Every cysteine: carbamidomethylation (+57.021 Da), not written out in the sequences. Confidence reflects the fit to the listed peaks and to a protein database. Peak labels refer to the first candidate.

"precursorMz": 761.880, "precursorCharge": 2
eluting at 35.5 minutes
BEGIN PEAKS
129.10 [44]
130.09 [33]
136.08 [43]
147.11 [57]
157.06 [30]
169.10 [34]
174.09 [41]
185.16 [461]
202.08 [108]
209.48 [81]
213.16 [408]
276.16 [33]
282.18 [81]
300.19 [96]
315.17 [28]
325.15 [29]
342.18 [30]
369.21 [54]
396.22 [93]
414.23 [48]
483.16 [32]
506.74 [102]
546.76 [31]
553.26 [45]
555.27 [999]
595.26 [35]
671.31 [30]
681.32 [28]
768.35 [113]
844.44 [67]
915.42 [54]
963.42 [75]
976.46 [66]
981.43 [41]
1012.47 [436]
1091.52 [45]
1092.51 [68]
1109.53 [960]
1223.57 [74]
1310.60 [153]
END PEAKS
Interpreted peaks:
147.11	y1+
276.16	y2+
553.26	y4+
681.32	y5+
768.35	y6+
915.42	y7+
1012.47	y8+
506.74	y8++
1109.53	y9+
555.27	y9++
1223.57	y10+
1310.60	y11+
213.16	b2+
300.19	b3+
414.23	b4+
129.10	y1-H2O+
130.09	y1-NH3+
1091.52	y9-H2O+
1092.51	y9-NH3+
546.76	y9-NH3++
282.18	b3-H2O+
396.22	b4-H2O+
185.16	a2+
174.09	int. SN-CO
202.08	int. SN
315.17	int. LSN
342.18	int. PPF
671.31	int. PPFSQN
136.08	Imm-Y
Possible identities:
- VLSNPPFSQNYEK [firm]
Chemical formula: C69H103N17O22; Monoisotopic mass: 1521.7464 Da; Share of listed intensity explained: 90%; Backbone bonds with an ion: 10 of 12; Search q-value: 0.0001; Taxon: Synechocystis sp.; Observed mass: 1521.745 Da; Stretches of unproven order: V1-L2, N10-Y11

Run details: Origin (species): Synechocystis sp. PCC 6803 substr. GT-I. Recorded for this sample: strain: PCC 6803 substrain GT-I; material: cells; medium: BG-11; setting: turbidostat photobioreactor, artificial day-night light regime, 7% CO2. Peptides were generated by digestion with trypsin. Spectra were acquired by HCD fragmentation; the instrument was Q Exactive HF.